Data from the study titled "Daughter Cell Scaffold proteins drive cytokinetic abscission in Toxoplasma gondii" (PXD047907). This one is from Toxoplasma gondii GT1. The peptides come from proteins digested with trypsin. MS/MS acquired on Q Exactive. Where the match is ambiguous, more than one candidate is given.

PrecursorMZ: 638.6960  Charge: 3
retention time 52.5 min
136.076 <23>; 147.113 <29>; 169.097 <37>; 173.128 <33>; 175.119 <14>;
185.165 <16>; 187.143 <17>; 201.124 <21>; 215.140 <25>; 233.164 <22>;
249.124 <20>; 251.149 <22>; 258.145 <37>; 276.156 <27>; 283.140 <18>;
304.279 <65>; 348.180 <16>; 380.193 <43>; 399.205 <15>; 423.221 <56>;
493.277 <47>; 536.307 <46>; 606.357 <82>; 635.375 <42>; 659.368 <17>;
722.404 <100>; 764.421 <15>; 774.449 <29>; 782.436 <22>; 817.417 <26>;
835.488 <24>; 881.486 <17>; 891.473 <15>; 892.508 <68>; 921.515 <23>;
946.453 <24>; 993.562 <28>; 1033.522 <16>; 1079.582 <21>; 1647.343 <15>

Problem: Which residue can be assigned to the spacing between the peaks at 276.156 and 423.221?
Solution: The gap amounts to 147.065; the matching residue is phenylalanine (F) at residue mass 147.068.

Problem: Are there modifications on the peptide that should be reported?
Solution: Nope.

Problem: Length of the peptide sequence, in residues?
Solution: It has 17 residues.

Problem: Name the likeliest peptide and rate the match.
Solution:
  LEHLLPAFTGISVLFEK (prob. 99%)

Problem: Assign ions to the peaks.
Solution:
  147.113 y_1
  169.097 int(PA)
  173.128 int(IS-CO)
  201.124 int(IS)
  215.140 a_2
  249.124 int(FT)
  251.149 int(HL)
  258.145 y_2-H2O
  276.156 y_2
  380.193 b_3
  423.221 y_3
  493.277 b_4
  536.307 y_4
  606.357 b_5
  635.375 y_5
  722.404 y_6
  774.449 b_7
  835.488 y_7
  892.508 y_8
  921.515 b_8
  993.562 y_9
  1079.582 b_10

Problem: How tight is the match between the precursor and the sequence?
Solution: The deviation from the calculated m/z of 638.6960 is 0.0 ppm.

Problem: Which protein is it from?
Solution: RAP domain-containing protein (TGGT1_214750, S7UQF2), residues 647 to 663.

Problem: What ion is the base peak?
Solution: The peak at m/z 722.404 is y_6: the last 6 residues (SVLFEK), charge 1+.

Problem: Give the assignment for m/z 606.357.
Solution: m/z 606.357, ion b_5, the first 5 residues (LEHLL), charge 1+.